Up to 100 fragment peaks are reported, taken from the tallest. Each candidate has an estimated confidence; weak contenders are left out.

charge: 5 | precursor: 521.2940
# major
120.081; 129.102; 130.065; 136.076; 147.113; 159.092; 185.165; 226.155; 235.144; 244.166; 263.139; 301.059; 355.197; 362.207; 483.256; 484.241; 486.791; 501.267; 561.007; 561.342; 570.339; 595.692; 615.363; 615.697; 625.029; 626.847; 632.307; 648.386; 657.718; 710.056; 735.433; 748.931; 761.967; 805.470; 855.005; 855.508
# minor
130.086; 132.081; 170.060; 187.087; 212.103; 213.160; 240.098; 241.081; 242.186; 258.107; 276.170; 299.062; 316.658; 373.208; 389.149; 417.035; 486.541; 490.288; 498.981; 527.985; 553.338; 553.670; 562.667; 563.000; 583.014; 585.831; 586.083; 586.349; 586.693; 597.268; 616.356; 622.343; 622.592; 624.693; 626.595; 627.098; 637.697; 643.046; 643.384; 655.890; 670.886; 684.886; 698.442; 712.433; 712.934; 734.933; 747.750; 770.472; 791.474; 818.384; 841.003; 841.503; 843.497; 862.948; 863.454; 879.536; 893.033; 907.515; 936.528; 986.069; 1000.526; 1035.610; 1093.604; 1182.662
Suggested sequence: VYVLKFKAGSKRLFFWMQEPK
Confidence: 0.99
Also possible: -
Modifications: none
Chemical formula: C127H192N30O27S
Cleavages seen: 11 of 20
Organism: Homo sapiens
Precursor neutral mass: 2601.434 Da
Stretches of unproven order: V1-Y2, F6-K7, A8-F15
Fragment assignments: 147.113 [y1], 244.166 [y2], 373.208 [y3], 501.267 [y4], 632.307 [y5], 316.658 [y5++], 818.384 [y6], 862.948 [y14++], 1000.526 [y16++], 710.056 [y17+++], 747.750 [y18+++], 263.139 [b2], 362.207 [b3], 893.033 [b15++], 595.692 [b15+++], 986.069 [b16++], 657.718 [b16+++], 129.102 [y1-H2O], 130.086 [y1-NH3], 226.155 [y2-H2O], 355.197 [y3-H2O], 483.256 [y4-H2O], 484.241 [y4-NH3], 235.144 [a2], 185.165 [internal VL-CO], 213.160 [internal VL], 240.098 [internal QE-H2O], 242.186 [internal LK], 258.107 [internal QE], 276.170 [internal KF], 389.149 [internal MQE], 120.081 [imm F], 136.076 [imm Y], 159.092 [imm W], 863.454 [y14++ M+1]

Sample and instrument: Organism: Homo sapiens. enzyme=trypsin. Fragmentation method: HCD.